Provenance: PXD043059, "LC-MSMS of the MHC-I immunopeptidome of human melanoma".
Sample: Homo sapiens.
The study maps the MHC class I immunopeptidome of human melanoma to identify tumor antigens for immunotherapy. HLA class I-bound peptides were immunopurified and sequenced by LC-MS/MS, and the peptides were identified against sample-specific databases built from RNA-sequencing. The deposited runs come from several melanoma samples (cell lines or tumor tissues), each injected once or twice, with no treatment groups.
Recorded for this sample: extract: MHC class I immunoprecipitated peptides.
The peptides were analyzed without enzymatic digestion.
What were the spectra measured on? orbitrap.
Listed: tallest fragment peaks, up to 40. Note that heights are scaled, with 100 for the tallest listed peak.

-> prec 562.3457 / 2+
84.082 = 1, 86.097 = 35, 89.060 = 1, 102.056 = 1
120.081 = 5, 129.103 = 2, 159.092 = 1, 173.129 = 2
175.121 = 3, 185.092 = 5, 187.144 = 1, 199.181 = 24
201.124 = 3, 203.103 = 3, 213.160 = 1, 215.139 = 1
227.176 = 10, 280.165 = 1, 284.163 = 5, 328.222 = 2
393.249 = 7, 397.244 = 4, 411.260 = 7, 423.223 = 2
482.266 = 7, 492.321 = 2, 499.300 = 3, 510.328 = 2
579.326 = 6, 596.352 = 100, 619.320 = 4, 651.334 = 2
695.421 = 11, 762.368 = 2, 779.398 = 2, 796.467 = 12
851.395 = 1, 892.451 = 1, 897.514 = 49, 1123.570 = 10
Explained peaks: y(1) (175.121), y(4) (499.300), y(5) (596.352), y(6) (695.421), y(7) (796.467), y(8) (897.514), b(2) (227.176), b(3) (328.222), y(4)-NH3 (482.266), y(5)-NH3 (579.326), b(4)-H2O (411.260), b(5)-H2O (510.328), a(2) (199.181), internal-TV-CO (173.129), internal-TT-H2O (185.092), internal-IT-CO (187.144), internal-TV (201.124), internal-TT (203.103), internal-IT (215.139), imm L/I (86.097)
Candidate: LITTVPPNLR
Confidence in the match: very strong, 99%
Calculated monoisotopic mass: 1122.6761 Da
Matched intensity: 84%
Source protein: Interleukin enhancer-binding factor 2 (ILF2, Q12905)
Residues the ladder does not order: P7-L9